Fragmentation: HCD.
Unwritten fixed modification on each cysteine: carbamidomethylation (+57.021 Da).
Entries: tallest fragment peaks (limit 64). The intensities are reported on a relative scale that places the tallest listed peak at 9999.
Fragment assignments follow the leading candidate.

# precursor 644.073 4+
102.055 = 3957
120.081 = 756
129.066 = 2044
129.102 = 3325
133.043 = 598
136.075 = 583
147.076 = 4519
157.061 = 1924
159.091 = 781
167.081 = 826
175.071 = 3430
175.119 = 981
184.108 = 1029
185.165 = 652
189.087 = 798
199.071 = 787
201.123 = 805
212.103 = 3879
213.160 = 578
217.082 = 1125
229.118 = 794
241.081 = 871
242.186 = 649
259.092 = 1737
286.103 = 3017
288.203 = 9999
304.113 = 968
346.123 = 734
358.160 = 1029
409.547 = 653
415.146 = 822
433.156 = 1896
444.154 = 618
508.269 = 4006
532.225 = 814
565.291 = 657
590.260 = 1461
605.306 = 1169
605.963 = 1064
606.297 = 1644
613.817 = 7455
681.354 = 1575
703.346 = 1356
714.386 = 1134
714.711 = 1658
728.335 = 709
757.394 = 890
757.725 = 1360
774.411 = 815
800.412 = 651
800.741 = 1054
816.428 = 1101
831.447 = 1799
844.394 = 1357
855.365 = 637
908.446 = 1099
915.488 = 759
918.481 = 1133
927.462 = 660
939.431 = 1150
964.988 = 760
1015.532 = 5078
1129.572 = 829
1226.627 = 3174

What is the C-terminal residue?
It is arginine (R).

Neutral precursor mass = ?
2572.263 Da. Working: subtract the proton mass 1.00728 from the m/z, then multiply by 4.

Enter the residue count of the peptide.
Residues: 22.

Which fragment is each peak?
{"288.203": "y2", "613.817": "y10++", "1015.532": "y8", "147.076": "a2", "508.269": "y8++", "102.055": "imm(E)", "212.103": "int. PN", "175.071": "b2", "1226.627": "y10", "286.103": "b3-H2O", "157.061": "b2-H2O", "433.156": "b4", "831.447": "y6", "259.092": "int. EE", "606.297": "y15+++ M+1", "681.354": "y17+++", "757.725": "y19+++ M+1", "844.394": "y14++", "605.306": "y10-NH3++", "918.481": "y7", "217.082": "int. SE", "908.446": "y15++", "605.963": "y15+++", "800.741": "y20+++ M+1", "184.108": "int. PN-CO", "358.160": "int. EEV", "175.119": "y1", "304.113": "b3", "757.394": "y19+++", "241.081": "int. EE-H2O", "1129.572": "y9", "415.146": "b4-H2O", "532.225": "b5", "201.123": "int. EV-CO", "189.087": "int. SE-CO", "229.118": "int. EV", "199.071": "int. SE-H2O", "159.091": "imm(W)", "964.988": "y16++", "346.123": "int. SEE", "728.335": "int. PSWNKD", "565.291": "y9++", "409.547": "y10+++", "185.165": "int. VI-CO", "800.412": "y20+++", "242.186": "int. LK", "133.043": "imm(C(cam))", "213.160": "int. VI"}

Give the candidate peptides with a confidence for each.
SSEEVILKDCSVPNPSWNKDLR
ID confidence: 99%

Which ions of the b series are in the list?
b2, b3, b4 and b5.